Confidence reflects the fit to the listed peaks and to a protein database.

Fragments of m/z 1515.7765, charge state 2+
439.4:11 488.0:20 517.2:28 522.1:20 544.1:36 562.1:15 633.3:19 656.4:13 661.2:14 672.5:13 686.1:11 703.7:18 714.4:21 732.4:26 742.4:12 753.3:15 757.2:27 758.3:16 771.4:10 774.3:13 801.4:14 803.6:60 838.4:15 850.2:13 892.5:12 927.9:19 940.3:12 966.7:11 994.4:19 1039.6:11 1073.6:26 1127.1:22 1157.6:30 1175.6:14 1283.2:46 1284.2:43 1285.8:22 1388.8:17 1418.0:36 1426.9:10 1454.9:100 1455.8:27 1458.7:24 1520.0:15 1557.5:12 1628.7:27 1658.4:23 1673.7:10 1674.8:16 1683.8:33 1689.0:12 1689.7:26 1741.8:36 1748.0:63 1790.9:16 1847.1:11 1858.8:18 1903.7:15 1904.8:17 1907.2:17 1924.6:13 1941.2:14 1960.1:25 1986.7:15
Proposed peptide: AEVM[+15.9949]DAVAPGGLGGTYAGNPIAC[+57.0215]VAALEVLK
Assignment confidence: 0.90
Backbone bonds with an ion: 10 of 30; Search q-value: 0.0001; Residues the ladder does not order: A1-D5, P9-G13, G14-T15, Y16-A17, G18-N19, P20-I21, A22-A25, A26-K31
Assignments: 672.5 -> y6 | 1073.6 -> y10 | 1454.9 -> y14 | 1689.0 -> y16 | 1847.1 -> y18 | 562.1 -> b5 | 633.3 -> b6 | 732.4 -> b7 | 803.6 -> b8 | 1748.0 -> b19 | 544.1 -> b5-H2O | 714.4 -> b7-H2O | 1455.8 -> y14 isotope

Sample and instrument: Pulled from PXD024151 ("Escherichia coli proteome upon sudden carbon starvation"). Source species: Escherichia coli. Conditions of this sample: material: cells. The enzyme used for digestion was trypsin. Note that the data were acquired on LTQ Orbitrap Elite with CID fragmentation. Fragment m/z values are accurate only to about 0.5.